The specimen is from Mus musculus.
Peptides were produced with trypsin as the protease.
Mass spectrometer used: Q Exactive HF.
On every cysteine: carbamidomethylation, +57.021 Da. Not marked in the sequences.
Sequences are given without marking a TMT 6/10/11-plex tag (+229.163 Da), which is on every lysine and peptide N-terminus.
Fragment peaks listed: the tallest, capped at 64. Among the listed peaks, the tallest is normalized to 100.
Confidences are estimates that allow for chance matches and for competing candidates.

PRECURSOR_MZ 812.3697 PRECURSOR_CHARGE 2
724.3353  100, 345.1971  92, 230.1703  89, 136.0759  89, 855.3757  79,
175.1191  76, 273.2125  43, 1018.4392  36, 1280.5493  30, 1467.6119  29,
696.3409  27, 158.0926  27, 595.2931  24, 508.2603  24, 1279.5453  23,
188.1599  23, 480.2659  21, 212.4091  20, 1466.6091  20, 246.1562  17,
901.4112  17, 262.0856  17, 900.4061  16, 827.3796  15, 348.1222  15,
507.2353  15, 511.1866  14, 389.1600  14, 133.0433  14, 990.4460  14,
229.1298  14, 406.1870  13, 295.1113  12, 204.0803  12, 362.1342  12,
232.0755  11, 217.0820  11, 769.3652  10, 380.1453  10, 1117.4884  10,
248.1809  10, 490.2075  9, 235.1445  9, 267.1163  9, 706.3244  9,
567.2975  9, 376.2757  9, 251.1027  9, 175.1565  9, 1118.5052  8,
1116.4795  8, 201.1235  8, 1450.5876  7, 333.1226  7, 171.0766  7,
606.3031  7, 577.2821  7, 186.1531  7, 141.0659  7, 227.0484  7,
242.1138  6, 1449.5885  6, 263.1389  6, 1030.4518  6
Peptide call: DYSEMYVTCAR
Assignment confidence: 99%
Competing matches: none
PTMs: only the fixed ones | Molecular formula: C66[13C]4H107N16[15N]O23S2 | Calculated monoisotopic mass: 1622.7272 Da | Precursor error: -1.4 ppm | Intensity explained: 83% | Observed mass: 1622.725 Da
Annotated peaks: 133.0433 (immonium C(cam)); 136.0759 (immonium Y); 158.0926 (y1-NH3); 175.1191 (y1); 201.1235 (VT internal); 204.0803 (CA-CO internal); 217.0820 (SE internal); 229.1298 (y2-NH3); 230.1703 (tag ion); 232.0755 (CA internal); 235.1445 (YV-CO internal); 246.1562 (y2); 251.1027 (YS internal); 262.0856 (TC internal); 263.1389 (YV internal); 267.1163 (MY-CO internal); 295.1113 (MY internal); 333.1226 (TCA internal); 345.1971 (b1); 348.1222 (SEM internal); 362.1342 (YSE-H2O internal); 380.1453 (YSE internal); 389.1600 (y3-NH3); 406.1870 (y3); 480.2659 (a2); 490.2075 (y4-NH3); 507.2353 (y4); 508.2603 (b2); 511.1866 (YSEM internal); 567.2975 (a3); 577.2821 (b3-H2O); 595.2931 (b3); 606.3031 (y5); 696.3409 (a4); 706.3244 (b4-H2O); 724.3353 (b4); 769.3652 (y6); 827.3796 (a5); 855.3757 (b5); 900.4061 (y7); 901.4112 (y7 13C); 990.4460 (a6); 1018.4392 (b6); 1116.4795 (y9); 1117.4884 (y9 13C); 1279.5453 (y10); 1280.5493 (y10 13C)